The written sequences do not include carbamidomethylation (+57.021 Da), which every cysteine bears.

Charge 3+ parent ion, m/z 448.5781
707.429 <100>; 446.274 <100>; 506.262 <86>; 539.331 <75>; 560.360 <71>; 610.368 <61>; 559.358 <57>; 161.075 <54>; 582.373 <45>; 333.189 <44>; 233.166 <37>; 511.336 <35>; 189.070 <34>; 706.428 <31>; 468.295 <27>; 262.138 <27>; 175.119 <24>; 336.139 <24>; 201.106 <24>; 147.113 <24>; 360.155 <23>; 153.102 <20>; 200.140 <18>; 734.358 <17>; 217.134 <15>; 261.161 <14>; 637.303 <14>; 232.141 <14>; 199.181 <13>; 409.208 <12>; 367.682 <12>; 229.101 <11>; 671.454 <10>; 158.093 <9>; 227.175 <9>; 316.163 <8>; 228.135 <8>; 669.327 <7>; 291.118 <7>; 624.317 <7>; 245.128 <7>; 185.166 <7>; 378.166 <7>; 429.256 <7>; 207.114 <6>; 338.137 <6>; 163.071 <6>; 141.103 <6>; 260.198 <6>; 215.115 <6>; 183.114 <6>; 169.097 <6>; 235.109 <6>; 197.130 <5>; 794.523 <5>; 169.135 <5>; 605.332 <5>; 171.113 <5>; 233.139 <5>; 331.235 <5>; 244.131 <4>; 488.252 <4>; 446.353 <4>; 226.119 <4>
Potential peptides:
* (ac)-RVLGAAPMPFDK | more likely than not
Peak annotations:
y1: 147.113
y2-H2O: 244.131
b5-H2O(2+): 261.161
y2: 262.138
PFD internal: 360.155
y6(2+): 367.682
y3: 409.208
b4: 468.295
y4-H2O: 488.252
y4: 506.262
a5: 511.336
b5: 539.331
a6: 582.373
b6: 610.368
y5: 637.303
y6: 734.358

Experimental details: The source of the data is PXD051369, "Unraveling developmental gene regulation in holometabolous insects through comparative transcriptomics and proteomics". The sample was prepared from Bombyx mori. Sample conditions: material: whole animal; time: pupa, day 3 post-pupation; stage: pupa. Digestion of the proteins employed trypsin. Data were collected with HCD fragmentation on Orbitrap Exploris 480.